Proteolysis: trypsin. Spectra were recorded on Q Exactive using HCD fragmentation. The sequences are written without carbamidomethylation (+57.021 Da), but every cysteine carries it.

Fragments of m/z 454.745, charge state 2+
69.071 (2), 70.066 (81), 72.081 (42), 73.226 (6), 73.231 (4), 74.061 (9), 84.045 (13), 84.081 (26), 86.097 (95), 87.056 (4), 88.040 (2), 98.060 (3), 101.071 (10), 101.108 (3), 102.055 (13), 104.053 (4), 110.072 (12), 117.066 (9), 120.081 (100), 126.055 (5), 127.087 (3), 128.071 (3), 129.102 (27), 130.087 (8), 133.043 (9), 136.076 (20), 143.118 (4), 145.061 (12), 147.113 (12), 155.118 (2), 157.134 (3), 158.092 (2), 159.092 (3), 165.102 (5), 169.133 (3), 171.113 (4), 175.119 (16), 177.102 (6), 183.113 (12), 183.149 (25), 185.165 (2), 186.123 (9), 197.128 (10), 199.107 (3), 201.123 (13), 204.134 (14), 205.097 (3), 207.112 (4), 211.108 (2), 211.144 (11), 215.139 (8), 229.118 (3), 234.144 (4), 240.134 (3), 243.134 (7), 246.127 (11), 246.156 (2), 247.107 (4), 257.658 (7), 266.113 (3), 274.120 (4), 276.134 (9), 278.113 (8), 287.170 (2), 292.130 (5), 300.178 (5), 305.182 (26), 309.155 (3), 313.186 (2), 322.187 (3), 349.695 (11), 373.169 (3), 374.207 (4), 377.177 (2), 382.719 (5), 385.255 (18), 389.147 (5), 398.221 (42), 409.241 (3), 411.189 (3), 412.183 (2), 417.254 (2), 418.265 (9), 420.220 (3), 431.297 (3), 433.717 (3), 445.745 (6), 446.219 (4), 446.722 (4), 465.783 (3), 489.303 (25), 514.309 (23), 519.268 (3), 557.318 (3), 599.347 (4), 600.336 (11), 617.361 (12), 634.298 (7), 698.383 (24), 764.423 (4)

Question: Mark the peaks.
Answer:
immonium F 120.081
immonium L/I 86.097
y1-H2O 129.102
immonium K-NH3 84.081
y3 305.182
y5 489.303
y2 204.134
immonium Q-NH3 84.045
y4-NH3 2+ 201.123
b2 145.061
y6 617.361
y1 147.113
y6-NH3 600.336
immonium Q 101.071
a2 117.066
y2-H2O 186.123
immonium T 74.061
y4 418.265
y1-NH3 130.087
y7 2+ 382.719
y6-H2O 2+ 300.178
b3 292.130
y7-NH3 2+ 374.207
y7 764.423
b3-H2O 274.120
y6-H2O 599.347
immonium K 101.108
internal QAI 313.186
y3-H2O 287.170

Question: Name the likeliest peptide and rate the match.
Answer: SGFQAITGK
Probability correct: 0.99

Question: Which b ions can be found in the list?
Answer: b2 and b3.